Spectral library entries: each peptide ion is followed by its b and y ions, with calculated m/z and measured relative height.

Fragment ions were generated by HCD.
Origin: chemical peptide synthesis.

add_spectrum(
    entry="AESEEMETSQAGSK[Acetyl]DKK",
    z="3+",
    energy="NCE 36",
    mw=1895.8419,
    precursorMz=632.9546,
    MZ=[201.087, 775.431, 704.394, 1091.569, 990.521, 147.113, 676.330, 848.888, 1220.612, 275.208, 903.489, 546.288, 740.851, 288.119, 390.235, 560.340, 805.372],
    rel_int=[999, 909, 769, 639, 470, 370, 360, 300, 300, 270, 170, 150, 150, 120, 110, 110, 100],
    ann=["b2", "y7", "y6", "y10", "y9", "y1", "y12++", "y15++", "y11", "y2", "y8", "y10++", "y13++", "b3", "y3", "y4", "y14++"]
)

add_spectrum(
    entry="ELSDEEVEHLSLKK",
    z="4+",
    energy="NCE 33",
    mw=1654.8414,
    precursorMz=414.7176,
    MZ=[147.113, 477.293, 475.324, 363.237, 588.408, 427.758, 725.467, 275.208, 541.814, 854.509, 159.113, 606.335, 243.134, 388.292, 130.102, 663.849, 953.578, 445.193, 574.235, 318.531, 330.166, 1082.620],
    rel_int=[999, 559, 460, 420, 340, 310, 290, 260, 250, 190, 180, 150, 140, 100, 90, 90, 80, 70, 30, 20, 20, 20],
    ann=["y1", "y8++", "y4", "y6++", "y5", "y7++", "y6", "y2", "y9++", "y7", "y4+++", "y10++", "b2", "y3", "y3+++", "y11++", "y8", "b4", "b5", "y8+++", "b3", "y9"]
)

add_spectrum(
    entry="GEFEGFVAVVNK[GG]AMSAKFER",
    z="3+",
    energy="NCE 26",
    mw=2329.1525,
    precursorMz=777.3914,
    MZ=[934.496, 782.917, 832.451, 999.017, 747.398, 334.140, 905.985, 1072.552, 187.071, 697.864, 648.330, 667.272, 939.472, 463.182, 1295.652, 175.119, 451.230, 737.394, 868.435, 1394.721, 520.204, 650.362, 304.162, 591.308, 837.378],
    rel_int=[999, 709, 669, 420, 270, 250, 250, 250, 180, 180, 80, 80, 80, 70, 60, 40, 40, 40, 40, 40, 30, 30, 20, 20, 20],
    ann=["y16++", "y13++", "y14++", "y17++", "y12++", "b3", "y15++", "y18++", "b2", "y11++", "y10++", "b6", "y8", "b4", "y10", "y1", "y3", "y6", "y7", "y11", "b5", "y5", "y2", "y9++", "b8"]
)